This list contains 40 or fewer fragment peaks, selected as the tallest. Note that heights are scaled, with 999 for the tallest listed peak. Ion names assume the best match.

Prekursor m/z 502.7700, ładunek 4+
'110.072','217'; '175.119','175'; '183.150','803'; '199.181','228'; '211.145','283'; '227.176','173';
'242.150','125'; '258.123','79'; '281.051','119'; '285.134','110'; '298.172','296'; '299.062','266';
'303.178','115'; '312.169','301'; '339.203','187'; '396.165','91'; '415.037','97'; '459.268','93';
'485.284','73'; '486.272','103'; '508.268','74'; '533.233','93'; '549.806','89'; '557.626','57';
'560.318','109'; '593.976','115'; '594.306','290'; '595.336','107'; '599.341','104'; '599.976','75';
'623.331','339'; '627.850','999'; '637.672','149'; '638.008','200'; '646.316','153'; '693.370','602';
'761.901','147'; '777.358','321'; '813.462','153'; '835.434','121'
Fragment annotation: y1 +R = 175.119 | y4 +NVA = 459.268 | y5 +T = 560.318 | y8 +PGV = 813.462 | y9 2+ +R = 485.284 | y10 2+ +E = 549.806 | y11 2+ +V = 599.341 | y12 2+ +G = 627.850 | y13 2+ +M = 693.370 | y14 2+ +H = 761.901 | y14 3+ = 508.268 | y15 2+ +F = 835.434 | y16 3+ +Q = 599.976 | y17 3+ +L = 637.672 | b2 +PL = 211.145 | b3 +Q = 339.203 | b4 +F = 486.272 | b5 +H = 623.331 | b5 2+ = 312.169 | a2 = 183.150 | a5 = 595.336 | int(LQ) = 242.150 | int(FH) = 285.134 | imm H = 110.072 | y17 3+ M+1 = 638.008
Candidate peptides:
1. PLQFHMGVERPGVTNVAR (99%)
Chemical formula: C88H142N28O24S | Calculated monoisotopic mass: 2007.0472 Da | Explained intensity: 70% | Bonds covered: 13 of 17 | Order taken from the database: P11-V13, N15-A17

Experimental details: Species of origin: Homo sapiens. These are HCD spectra.